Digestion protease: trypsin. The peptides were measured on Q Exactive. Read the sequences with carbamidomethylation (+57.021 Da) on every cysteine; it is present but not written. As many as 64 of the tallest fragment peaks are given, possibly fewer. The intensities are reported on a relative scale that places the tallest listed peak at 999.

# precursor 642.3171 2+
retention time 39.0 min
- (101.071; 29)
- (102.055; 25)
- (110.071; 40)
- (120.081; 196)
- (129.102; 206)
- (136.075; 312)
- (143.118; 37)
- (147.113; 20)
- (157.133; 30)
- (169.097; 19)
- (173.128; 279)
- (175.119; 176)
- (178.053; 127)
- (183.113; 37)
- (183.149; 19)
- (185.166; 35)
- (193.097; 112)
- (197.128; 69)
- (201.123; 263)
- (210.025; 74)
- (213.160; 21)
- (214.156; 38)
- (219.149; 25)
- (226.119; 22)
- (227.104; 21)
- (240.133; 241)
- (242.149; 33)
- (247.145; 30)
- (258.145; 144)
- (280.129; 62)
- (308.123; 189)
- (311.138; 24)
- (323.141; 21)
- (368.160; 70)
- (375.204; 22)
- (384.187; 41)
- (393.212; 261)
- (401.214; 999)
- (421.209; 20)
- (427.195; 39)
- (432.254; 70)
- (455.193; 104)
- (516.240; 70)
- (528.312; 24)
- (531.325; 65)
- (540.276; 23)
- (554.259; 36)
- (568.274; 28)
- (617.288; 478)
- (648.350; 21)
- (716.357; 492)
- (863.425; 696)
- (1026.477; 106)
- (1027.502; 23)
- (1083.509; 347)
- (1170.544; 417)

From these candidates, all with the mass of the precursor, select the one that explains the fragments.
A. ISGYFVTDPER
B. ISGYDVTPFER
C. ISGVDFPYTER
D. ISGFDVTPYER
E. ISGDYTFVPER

Best fit: A
b and y ions that find a matching peak: 13 for A, 8 for B, 8 for C, 6 for D and 7 for E.

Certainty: 99%
Assignments: y1 +R = 175.119, y3 +PE = 401.214, y4 +D = 516.240, y5 +T = 617.288, y6 +V = 716.357, y7 +F = 863.425, y8 +Y = 1026.477, y9 +G = 1083.509, y10 +S = 1170.544, b2 +IS = 201.123, b3 +G = 258.145, b4 +Y = 421.209, b5 +F = 568.274, y3-NH3 = 384.187, b2-H2O = 183.113, b3-H2O = 240.133, a2 = 173.128, a4 = 393.212, int. FV-CO = 219.149, int. PE = 227.104, int. FV = 247.145, int. SGY = 308.123, int. YF = 311.138, int. GYF = 368.160, int. SGYF = 455.193, imm E = 102.055, imm F = 120.081, imm Y = 136.075